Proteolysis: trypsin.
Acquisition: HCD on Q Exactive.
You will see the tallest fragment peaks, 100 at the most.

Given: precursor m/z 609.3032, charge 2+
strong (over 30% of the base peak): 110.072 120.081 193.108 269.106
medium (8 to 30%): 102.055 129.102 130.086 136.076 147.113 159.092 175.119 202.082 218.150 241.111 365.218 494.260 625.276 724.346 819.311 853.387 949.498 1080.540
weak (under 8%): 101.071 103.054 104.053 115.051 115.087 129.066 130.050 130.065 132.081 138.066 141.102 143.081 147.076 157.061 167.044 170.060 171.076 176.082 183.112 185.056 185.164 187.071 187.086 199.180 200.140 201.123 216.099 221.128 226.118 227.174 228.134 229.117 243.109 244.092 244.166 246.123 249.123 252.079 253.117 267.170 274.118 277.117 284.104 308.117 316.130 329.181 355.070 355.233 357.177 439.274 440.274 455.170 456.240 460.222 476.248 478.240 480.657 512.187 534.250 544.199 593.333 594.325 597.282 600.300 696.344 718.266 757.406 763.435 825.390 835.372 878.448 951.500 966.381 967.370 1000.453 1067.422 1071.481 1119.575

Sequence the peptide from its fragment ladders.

A precursor at m/z 609.3032 with charge 2+ means a neutral mass of 1216.592 Da.

y-ion series, C-terminus onward, starting at 19.018 (water plus a proton):
y1 147.113: +128.095 = K
y2 218.150: +71.037 = A
y3 365.218: +147.068 = F
y4 494.260: +129.042 = E
y5 593.333: +99.073 = V
y7 763.435: +170.102 = tentatively A + V, or G + L/I, order unknown
y(n) 949.498: +186.063 = tentatively W, or A + D, or E + G, order unknown
y(n) 1080.540: +131.042 = M
From the last y ion to the intact peptide (MH+): 137.06 = H

b series read N-terminus first; origin at a proton (1.007):
b2 269.106: +268.099 = tentatively H + M, order unknown
b(n) 455.170: +186.064 = tentatively W, or A + D, or E + G, order unknown
b(n) 512.187: +57.017 = G
b(n) 625.276: +113.089 = L/I
b(n) 724.346: +99.070 = V
b(n) 853.387: +129.041 = E
b(n) 1000.453: +147.066 = F
Delta mass, final b ion to full peptide (MH+ minus water): 199.14 = tentatively A + K, order unknown

These singly charged ions give only part of the sequence: HM[186.064]GLVEFAK. L stands for leucine or isoleucine, which have the same mass.

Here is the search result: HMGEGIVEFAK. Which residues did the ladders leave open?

GE accounts for the 186.064 gap (calc. 186.064).
Peptide mass: 1216.591 Da (calculated).

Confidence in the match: 0.99
Explained peaks: 110.072 immonium H | 120.081 immonium F | 269.106 b2+ | 147.113 y1+ | 129.102 y1-H2O+ | 949.498 y9+ | 853.387 b8+ | 625.276 b6+ | 218.150 y2+ | 365.218 y3+ | 130.086 y1-NH3+ | 1080.540 y10+ | 494.260 y4+ | 241.111 a2+ | 724.346 b7+ | 102.055 immonium E | 597.282 a6+ | 229.117 int(VE) | 593.333 y5+ | 201.123 y2-NH3+ | 200.140 y2-H2O+ | 244.092 int(GEG) | 308.117 b3-H2O+ | 763.435 y7+ | 455.170 b4+ | 512.187 b5+ | 357.177 int(GEGI) | 1000.453 b9+ | 476.248 y4-H2O+ | 249.123 int(EF-CO) | 835.372 b8-H2O+ | 104.053 immonium M | 600.300 parent-H2O++ | 187.071 int(GE) | 277.117 int(EF) | 825.390 a8+